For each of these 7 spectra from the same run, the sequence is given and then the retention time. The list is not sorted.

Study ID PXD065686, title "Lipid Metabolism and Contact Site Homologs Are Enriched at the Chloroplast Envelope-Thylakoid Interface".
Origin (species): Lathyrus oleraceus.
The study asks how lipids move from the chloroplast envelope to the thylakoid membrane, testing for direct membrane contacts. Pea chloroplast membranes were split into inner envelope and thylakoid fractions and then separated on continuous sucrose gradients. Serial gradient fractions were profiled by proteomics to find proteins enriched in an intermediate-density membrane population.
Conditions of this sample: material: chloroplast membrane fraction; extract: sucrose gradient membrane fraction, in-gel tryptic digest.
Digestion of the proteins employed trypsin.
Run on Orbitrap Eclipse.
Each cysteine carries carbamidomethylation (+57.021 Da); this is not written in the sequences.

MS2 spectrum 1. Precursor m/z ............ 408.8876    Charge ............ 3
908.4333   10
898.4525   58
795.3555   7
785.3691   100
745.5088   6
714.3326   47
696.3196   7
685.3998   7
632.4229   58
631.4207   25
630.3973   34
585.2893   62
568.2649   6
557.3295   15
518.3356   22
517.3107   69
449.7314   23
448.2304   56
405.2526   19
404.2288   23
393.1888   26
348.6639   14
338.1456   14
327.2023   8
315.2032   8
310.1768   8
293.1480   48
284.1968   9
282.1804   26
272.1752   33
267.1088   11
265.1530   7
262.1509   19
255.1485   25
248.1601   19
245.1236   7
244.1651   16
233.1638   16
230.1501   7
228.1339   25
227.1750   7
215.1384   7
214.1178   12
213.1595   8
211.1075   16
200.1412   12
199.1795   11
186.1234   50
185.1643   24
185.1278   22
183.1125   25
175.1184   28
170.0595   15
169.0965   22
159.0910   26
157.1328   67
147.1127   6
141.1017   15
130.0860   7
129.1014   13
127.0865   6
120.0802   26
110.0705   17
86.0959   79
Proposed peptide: LNVLAEHWSR, high, 99%
Peak assignments: 175.1184 = y1+, 262.1509 = y2+, 448.2304 = y3+, 585.2893 = y4+, 293.1480 = y4++, 714.3326 = y5+, 785.3691 = y6+, 393.1888 = y6++, 898.4525 = y7+, 449.7314 = y7++, 228.1339 = b2+, 327.2023 = b3+, 245.1236 = y2-NH3+, 568.2649 = y4-NH3+, 696.3196 = y5-H2O+, 348.6639 = y5-H2O++, 211.1075 = b2-NH3+, 310.1768 = b3-NH3+, 200.1412 = a2+, 157.1328 = int LA-CO, 185.1278 = int LA, 185.1643 = int VL-CO, 186.1234 = int NV-CO, 213.1595 = int VL, 214.1178 = int NV, 267.1088 = int EH, 284.1968 = int VLA, 338.1456 = int AEH, 86.0959 = Imm-L/I, 110.0705 = Imm-H, 159.0910 = Imm-W
tR = 50.6 min

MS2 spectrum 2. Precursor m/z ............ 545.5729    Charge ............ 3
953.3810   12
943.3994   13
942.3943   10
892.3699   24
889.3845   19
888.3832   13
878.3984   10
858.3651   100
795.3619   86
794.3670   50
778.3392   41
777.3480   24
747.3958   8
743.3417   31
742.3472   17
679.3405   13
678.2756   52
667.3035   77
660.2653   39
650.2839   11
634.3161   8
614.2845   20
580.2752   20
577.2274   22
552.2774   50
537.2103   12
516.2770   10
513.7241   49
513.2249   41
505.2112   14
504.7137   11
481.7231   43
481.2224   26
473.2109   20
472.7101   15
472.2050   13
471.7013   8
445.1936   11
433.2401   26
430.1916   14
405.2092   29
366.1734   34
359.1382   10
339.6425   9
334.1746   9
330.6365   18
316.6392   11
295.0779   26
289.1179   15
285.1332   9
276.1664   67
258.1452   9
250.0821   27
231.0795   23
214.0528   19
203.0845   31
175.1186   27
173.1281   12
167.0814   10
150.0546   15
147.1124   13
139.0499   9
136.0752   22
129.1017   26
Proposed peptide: KGDEM(+15.99)TVDYM(+15.99)SAQK, high, 99%
Peak assignments: 147.1124 = y1+, 433.2401 = y4+, 580.2752 = y5+, 743.3417 = y6+, 858.3651 = y7+, 430.1916 = b4+, 577.2274 = b5+, 289.1179 = b5++, 678.2756 = b6+, 339.6425 = b6++, 777.3480 = b7+, 892.3699 = b8+, 129.1017 = y1-H2O+, 258.1452 = y2-NH3+, 516.2770 = y5-CH4SO+, 679.3405 = y6-CH4SO+, 794.3670 = y7-CH4SO+, 660.2653 = b6-H2O+, 330.6365 = b6-H2O++, 650.2839 = a6+, 136.0752 = Imm-Y
tR = 15.0 min

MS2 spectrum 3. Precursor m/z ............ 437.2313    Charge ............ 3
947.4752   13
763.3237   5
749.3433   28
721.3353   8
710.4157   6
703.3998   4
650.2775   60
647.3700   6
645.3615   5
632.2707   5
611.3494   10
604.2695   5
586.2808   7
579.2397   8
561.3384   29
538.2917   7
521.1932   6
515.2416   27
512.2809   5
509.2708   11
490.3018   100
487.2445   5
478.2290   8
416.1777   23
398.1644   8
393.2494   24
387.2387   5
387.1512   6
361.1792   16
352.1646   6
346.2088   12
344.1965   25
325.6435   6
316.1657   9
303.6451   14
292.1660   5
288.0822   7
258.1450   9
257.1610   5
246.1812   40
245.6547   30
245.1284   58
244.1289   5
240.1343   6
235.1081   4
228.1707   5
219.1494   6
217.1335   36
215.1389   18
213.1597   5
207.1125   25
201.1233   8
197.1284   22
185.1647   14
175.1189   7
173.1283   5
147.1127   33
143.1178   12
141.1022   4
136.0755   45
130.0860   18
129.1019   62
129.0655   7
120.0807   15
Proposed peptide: AYKDGDVAPFVK, high, 99%
Peak assignments: 147.1127 = y1+, 246.1812 = y2+, 393.2494 = y3+, 197.1284 = y3++, 490.3018 = y4+, 245.6547 = y4++, 561.3384 = y5+, 947.4752 = y9+, 538.2917 = y10++, 235.1081 = b2+, 478.2290 = b4+, 650.2775 = b6+, 325.6435 = b6++, 749.3433 = b7+, 129.1019 = y1-H2O+, 130.0860 = y1-NH3+, 228.1707 = y2-H2O+, 632.2707 = b6-H2O+, 207.1125 = a2+, 217.1335 = int PF-CO, 244.1289 = int KD, 245.1284 = int PF, 288.0822 = int DGD, 292.1660 = int YK, 316.1657 = int APF, 344.1965 = int PFV, 387.1512 = int DGDV, 416.1777 = int KDGD, 120.0807 = Imm-F, 136.0755 = Imm-Y
tR = 37.9 min

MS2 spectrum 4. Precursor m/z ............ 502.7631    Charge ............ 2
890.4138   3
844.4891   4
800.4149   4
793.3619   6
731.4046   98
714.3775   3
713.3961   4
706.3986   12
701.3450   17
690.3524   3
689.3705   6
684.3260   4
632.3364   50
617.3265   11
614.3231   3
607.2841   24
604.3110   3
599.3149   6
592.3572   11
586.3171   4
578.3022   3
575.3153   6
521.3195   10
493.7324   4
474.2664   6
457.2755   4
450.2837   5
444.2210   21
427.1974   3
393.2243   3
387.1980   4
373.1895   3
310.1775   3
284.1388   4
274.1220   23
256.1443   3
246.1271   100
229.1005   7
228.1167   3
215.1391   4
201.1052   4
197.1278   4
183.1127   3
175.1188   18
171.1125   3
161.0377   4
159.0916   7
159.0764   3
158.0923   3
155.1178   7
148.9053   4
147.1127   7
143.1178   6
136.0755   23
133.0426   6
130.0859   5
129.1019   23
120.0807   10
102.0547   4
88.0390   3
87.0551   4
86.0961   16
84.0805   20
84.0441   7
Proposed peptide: CIVGTGLER, high, 99%
Peak assignments: 175.1188 = y1+, 474.2664 = y4+, 575.3153 = y5+, 632.3364 = y6+, 731.4046 = y7+, 844.4891 = y8+, 274.1220 = b2+, 373.1895 = b3+, 158.0923 = y1-NH3+, 614.3231 = y6-H2O+, 713.3961 = y7-H2O+, 714.3775 = y7-NH3+, 133.0426 = a1+, 246.1271 = a2+, 143.1178 = int GL-CO, 159.0764 = int GT, 171.1125 = int GL, 84.0441 = Imm-E-H2O, 86.0961 = Imm-L/I, 102.0547 = Imm-E
Likely interfering peptide: KGISAEDVNAAFRK/3 at m/z 502.61, with 147.1127 = y1+, 450.2837 = y3+, 457.2755 = b5+, 521.3195 = y4+, 586.3171 = b6+, 592.3572 = y5+, 701.3450 = b7+, 706.3986 = y6+, 800.4149 = b8+
tR = 36.0 min

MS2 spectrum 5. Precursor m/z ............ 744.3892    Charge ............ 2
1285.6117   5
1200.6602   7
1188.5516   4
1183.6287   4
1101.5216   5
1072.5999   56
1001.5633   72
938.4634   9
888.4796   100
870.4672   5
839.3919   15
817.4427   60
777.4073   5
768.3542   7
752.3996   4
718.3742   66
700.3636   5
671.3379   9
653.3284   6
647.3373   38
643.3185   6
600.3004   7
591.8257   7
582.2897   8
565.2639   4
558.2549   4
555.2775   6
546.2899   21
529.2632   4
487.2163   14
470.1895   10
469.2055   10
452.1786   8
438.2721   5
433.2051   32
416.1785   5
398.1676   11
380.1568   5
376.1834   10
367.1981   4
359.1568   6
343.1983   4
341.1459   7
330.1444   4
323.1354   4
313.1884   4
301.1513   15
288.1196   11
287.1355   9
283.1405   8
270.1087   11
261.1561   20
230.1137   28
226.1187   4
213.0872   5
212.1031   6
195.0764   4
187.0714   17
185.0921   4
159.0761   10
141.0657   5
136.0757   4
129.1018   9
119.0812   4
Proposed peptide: GETQALAVATLGDNK, high, 99%
Peak assignments: 261.1561 = y2+, 376.1834 = y3+, 433.2051 = y4+, 546.2899 = y5+, 647.3373 = y6+, 718.3742 = y7+, 817.4427 = y8+, 888.4796 = y9+, 1001.5633 = y10+, 1072.5999 = y11+, 1200.6602 = y12+, 187.0714 = b2+, 288.1196 = b3+, 416.1785 = b4+, 487.2163 = b5+, 600.3004 = b6+, 671.3379 = b7+, 129.1018 = y1-H2O+, 359.1568 = y3-NH3+, 529.2632 = y5-NH3+, 700.3636 = y7-H2O+, 870.4672 = y9-H2O+, 1183.6287 = y12-NH3+, 591.8257 = y12-H2O++, 270.1087 = b3-H2O+, 398.1676 = b4-H2O+, 469.2055 = b5-H2O+, 470.1895 = b5-NH3+, 582.2897 = b6-H2O+, 653.3284 = b7-H2O+, 752.3996 = b8-H2O+, 159.0761 = a2+, 212.1031 = int TQ-H2O, 230.1137 = int TQ, 283.1405 = int TQA-H2O, 301.1513 = int TQA, 313.1884 = int QAL, 343.1983 = int AVAT
tR = 55.5 min

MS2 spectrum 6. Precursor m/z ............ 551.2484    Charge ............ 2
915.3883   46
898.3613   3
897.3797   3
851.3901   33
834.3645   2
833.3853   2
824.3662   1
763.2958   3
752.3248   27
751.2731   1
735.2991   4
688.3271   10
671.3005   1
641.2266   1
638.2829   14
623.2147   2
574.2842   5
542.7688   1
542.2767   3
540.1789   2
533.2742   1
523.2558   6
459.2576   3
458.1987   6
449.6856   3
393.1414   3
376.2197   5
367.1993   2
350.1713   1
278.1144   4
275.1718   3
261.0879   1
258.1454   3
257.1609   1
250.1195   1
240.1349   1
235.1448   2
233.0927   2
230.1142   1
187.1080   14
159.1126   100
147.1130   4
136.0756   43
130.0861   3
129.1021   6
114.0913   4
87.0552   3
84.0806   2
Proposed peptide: SVYNDM(+15.99)TQK, high, 99%
Peak assignments: 147.1130 = y1+, 275.1718 = y2+, 376.2197 = y3+, 523.2558 = y4+, 638.2829 = y5+, 752.3248 = y6+, 915.3883 = y7+, 458.1987 = y7++, 187.1080 = b2+, 350.1713 = b3+, 129.1021 = y1-H2O+, 130.0861 = y1-NH3+, 257.1609 = y2-H2O+, 258.1454 = y2-NH3+, 459.2576 = y4-CH4SO+, 574.2842 = y5-CH4SO+, 688.3271 = y6-CH4SO+, 735.2991 = y6-NH3+, 851.3901 = y7-CH4SO+, 897.3797 = y7-H2O+, 898.3613 = y7-NH3+, 449.6856 = y7-NH3++, 159.1126 = a2+, 230.1142 = int TQ, 250.1195 = int YN-CO, 278.1144 = int YN, 393.1414 = int YND, 540.1789 = int YNDM(+15.99), 84.0806 = Imm-K-NH3, 87.0552 = Imm-N, 136.0756 = Imm-Y
tR = 12.7 min

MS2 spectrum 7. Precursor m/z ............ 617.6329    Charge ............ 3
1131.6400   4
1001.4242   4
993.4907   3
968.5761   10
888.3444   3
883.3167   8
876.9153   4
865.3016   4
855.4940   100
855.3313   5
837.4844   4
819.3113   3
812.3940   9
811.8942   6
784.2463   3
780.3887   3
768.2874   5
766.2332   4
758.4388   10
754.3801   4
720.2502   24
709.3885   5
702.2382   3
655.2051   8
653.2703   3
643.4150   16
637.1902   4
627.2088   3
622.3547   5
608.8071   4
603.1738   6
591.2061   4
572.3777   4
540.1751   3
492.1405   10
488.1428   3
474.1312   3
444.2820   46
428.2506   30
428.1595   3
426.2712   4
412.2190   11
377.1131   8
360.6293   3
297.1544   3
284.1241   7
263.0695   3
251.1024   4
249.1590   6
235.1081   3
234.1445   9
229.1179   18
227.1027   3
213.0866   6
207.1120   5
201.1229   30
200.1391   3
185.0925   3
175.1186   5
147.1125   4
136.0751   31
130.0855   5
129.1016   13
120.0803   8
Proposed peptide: VEDGGM(+15.99)DYIPDAKPLSK, high, 99%
Peak assignments: 147.1125 = y1+, 234.1445 = y2+, 444.2820 = y4+, 572.3777 = y5+, 643.4150 = y6+, 758.4388 = y7+, 855.4940 = y8+, 428.2506 = y8++, 968.5761 = y9+, 1131.6400 = y10+, 754.3801 = y14++, 811.8942 = y15++, 229.1179 = b2+, 720.2502 = b7+, 883.3167 = b8+, 129.1016 = y1-H2O+, 130.0855 = y1-NH3+, 426.2712 = y4-H2O+, 837.4844 = y8-H2O+, 702.2382 = b7-H2O+, 819.3113 = b8-CH4SO+, 865.3016 = b8-H2O+, 201.1229 = a2+, 185.0925 = int PD-CO, 200.1391 = int AK, 213.0866 = int PD, 263.0695 = int M(+15.99)D, 284.1241 = int PDA, 377.1131 = int DGGM(+15.99), 412.2190 = int PDAK, 622.3547 = int PDAKPL, 136.0751 = Imm-Y, 812.3940 = y15++ M+1
tR = 48.9 min